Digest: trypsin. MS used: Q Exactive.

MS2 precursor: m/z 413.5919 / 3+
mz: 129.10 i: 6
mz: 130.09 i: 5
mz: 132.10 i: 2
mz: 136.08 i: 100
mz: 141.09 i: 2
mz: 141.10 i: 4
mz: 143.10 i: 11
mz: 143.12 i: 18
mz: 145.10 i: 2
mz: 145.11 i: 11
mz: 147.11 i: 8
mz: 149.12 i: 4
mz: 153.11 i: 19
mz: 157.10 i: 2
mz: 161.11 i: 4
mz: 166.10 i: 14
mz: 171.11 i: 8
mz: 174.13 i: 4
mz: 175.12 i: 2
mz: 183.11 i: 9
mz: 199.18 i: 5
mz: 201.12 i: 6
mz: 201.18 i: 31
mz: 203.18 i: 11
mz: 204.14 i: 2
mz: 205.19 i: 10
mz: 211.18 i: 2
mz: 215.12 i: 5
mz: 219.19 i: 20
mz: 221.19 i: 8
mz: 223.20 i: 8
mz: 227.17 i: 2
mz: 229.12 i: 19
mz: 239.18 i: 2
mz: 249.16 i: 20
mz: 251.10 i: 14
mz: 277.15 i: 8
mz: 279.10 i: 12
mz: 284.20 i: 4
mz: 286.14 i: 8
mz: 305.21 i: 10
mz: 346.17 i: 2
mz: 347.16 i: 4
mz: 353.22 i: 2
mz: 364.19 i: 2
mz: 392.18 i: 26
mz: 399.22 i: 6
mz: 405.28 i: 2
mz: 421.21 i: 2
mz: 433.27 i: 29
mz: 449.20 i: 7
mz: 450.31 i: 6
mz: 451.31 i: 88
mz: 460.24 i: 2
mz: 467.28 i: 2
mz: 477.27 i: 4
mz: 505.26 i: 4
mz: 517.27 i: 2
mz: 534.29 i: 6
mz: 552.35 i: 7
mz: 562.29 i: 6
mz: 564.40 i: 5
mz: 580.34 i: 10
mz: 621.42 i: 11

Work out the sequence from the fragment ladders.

For the precursor at m/z 413.5919 in charge state 3+, the neutral mass is 1237.754 Da.

Take water plus a proton (19.018) as the start and read the y series from the C-terminus:
y1 451.31: +432.29 = K(+304.21)
y2 564.40: +113.09 = L/I
y3 621.42: +57.02 = G
The whole peptide (MH+) lies 617.34 above the last y ion, matching unidentified residues

The b-ion series, read from the N-terminus, with a start of 1.007 (one proton):
b2 229.12: +228.11 = a gap that may be D + L/I, or E + V, or M + P (this step gives no order)
b3 392.18: +163.06 = Y
b4 505.26: +113.08 = L/I

Between the cleavages of b 505.26 and y 621.42, by the precursor mass: 113.09 = L/I

Partial sequence: [228.11]YLLGLK[iTRAQ8plex]. Mass does not tell L from I, so L stands for either.

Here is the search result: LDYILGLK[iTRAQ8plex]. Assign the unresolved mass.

- LD: calculated 228.111, observed 228.11
Peptide mass: 1237.759 Da (calculated).

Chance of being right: 99%
Peak assignments:
* 136.08 = imm(Y)
* 451.31 = y1
* 392.18 = b3
* 229.12 = b2
* 621.42 = y3
* 305.21 = cleaved tag
* 201.12 = a2
* 564.40 = y2
* 505.26 = b4
* 477.27 = a4
* 284.20 = internal ILG
* 364.19 = a3